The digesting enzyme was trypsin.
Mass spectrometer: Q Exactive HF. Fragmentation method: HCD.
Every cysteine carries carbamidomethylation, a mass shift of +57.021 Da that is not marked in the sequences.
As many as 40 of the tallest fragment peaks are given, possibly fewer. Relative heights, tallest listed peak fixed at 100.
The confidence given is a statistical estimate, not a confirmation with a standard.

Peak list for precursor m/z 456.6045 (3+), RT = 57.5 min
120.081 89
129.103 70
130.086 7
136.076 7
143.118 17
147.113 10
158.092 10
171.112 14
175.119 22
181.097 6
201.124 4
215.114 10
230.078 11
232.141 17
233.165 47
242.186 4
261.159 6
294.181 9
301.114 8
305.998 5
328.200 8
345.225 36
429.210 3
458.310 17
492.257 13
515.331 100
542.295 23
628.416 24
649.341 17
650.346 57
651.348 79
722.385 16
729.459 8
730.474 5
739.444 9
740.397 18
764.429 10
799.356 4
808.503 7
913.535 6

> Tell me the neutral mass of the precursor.
The value is 1366.792 Da, the product of (m/z − 1.00728) and 3.

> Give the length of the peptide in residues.
Length: 14 residues.

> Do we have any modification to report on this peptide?
None.

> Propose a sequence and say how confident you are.
LKGGDAPTLGILGR [98%]

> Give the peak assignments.
175.119 y1 | 232.141 y2 | 345.225 y3 | 458.310 y4 | 515.331 y5 | 628.416 y6 | 729.459 y7 | 242.186 b2 | 542.295 b6 | 740.397 b8 | 158.092 y1-17 | 215.114 y2-17 | 328.200 y3-17 | 808.503 y8-18 | 722.385 b8-18 | 230.078 internal GGD | 301.114 internal GGDA